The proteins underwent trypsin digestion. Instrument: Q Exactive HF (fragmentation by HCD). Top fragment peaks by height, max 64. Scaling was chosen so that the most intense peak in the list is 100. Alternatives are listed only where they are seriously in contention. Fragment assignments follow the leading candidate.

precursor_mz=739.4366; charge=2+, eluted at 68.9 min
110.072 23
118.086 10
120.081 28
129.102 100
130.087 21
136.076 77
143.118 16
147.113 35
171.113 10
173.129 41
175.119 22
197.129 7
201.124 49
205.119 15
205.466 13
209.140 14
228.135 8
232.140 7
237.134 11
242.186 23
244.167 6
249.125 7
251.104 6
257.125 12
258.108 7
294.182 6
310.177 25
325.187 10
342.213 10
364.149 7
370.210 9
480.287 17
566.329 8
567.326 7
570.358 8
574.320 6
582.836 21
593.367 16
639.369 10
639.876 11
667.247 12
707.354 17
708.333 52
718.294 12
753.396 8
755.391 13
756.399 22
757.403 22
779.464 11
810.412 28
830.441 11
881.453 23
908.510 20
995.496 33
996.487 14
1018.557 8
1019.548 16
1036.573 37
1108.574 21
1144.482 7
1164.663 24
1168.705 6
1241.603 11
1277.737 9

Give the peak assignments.
y1 = 147.11 | y2 = 310.18 | y4 = 480.29 | y5 = 593.37 | y7 = 779.46 | y8 = 908.51 | y9 = 1036.57 | y10 = 1164.66 | y10 2+ = 582.84 | y11 = 1277.74 | y11 2+ = 639.37 | b2 = 201.12 | b5 = 570.36 | b11 = 1168.71 | y1-H2O = 129.10 | y1-NH3 = 130.09 | y9-H2O = 1018.56 | y9-NH3 = 1019.55 | y10-NH3 2+ = 574.32 | a2 = 173.13 | imm. Y = 136.08 | y11 2+ M+1 = 639.88

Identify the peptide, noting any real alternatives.
SIIKQESVLGLYK
How sure: 99%

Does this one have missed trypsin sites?
1; cleavage was missed after K4.

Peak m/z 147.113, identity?
The peak at m/z 147.113 belongs to y1, i.e. the last residue (K), charge 1+.